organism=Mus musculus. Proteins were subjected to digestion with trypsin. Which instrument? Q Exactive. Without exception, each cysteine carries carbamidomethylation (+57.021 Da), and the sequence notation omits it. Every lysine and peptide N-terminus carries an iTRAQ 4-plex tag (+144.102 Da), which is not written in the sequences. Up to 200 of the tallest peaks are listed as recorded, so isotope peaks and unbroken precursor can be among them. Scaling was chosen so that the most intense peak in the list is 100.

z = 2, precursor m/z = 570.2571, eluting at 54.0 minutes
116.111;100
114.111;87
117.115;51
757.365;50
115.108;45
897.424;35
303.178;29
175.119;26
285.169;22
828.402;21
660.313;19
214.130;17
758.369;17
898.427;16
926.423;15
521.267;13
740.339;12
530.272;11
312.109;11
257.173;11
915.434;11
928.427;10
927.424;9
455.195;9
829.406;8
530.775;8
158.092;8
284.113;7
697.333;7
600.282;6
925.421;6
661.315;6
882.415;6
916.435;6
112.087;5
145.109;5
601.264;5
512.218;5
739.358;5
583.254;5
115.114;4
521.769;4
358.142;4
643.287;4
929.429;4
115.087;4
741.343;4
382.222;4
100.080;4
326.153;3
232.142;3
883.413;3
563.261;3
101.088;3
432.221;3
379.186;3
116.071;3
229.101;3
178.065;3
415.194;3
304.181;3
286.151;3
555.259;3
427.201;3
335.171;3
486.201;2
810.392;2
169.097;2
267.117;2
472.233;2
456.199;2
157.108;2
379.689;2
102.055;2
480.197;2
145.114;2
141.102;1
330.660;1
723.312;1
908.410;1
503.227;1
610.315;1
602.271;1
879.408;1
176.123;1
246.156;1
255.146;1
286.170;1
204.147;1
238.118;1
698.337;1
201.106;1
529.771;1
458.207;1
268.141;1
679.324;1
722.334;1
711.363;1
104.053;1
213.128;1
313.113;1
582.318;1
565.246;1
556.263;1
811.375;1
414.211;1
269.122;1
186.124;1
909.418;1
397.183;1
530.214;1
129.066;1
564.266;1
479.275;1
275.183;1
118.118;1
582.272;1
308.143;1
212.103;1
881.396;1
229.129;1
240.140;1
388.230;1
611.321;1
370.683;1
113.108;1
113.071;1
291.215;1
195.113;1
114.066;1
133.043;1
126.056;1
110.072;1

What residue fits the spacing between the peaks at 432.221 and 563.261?
A gap of 131.040 fits methionine (M), residue mass 131.040.

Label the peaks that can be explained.
102.06 imm. E
104.05 imm. M
112.09 imm. R-NH3
114.11 tag reporter
115.11 tag reporter
115.11 tag reporter
116.11 tag reporter
117.12 tag reporter
118.12 tag reporter+i
129.07 internal GA
141.10 internal AP-CO
145.11 intact tag
157.11 y1-H2O
158.09 y1-NH3
169.10 internal AP
175.12 y1
176.12 y1+i
195.11 internal PP
201.11 internal PM-CO
229.10 internal PM
229.13 y2-NH3
246.16 y2
284.11 a1
285.17 b2-H3PO4
286.15 y3-NH3
286.17 b2-H3PO4+i
303.18 y3
304.18 y3+i
312.11 b1
313.11 b1+i
326.15 internal PPM
330.66 y6^2
358.14 internal PME
379.19 y7^2
379.69 y7^2+i
382.22 b3-H3PO4
414.21 y4-H2O
415.19 y4-NH3
432.22 y4
455.20 internal PPME
456.20 internal PPME+i
479.28 b4-H3PO4
480.20 b3
486.20 internal PMEGA
512.22 internal PPMEG
521.27 precursor-H3PO4^2
521.77 precursor-H3PO4^2+i
563.26 y5
564.27 y5+i
583.25 internal PPMEGA
610.32 b5-H3PO4
611.32 b5-H3PO4+i
643.29 y6-NH3
660.31 y6
661.32 y6+i
739.36 b6-H3PO4
740.34 y7-NH3
741.34 y7-NH3+i
757.37 y7
758.37 y7+i
810.39 y8-H2O
811.38 y8-NH3
828.40 y8
829.41 y8+i

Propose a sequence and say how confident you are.
1. S[Phospho]APPMEGAR | very high, 99%

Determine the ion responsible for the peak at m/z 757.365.
The ion at m/z 757.365 is y7, corresponding to the last 7 residues (PPMEGAR), charge 1+.

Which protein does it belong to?
Prostate tumor-overexpressed gene 1 protein homolog (Ptov1, Q91VU8), residues 53 to 61.

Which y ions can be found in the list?
y1, y2, y3, y4, y5, y6, y7 and y8.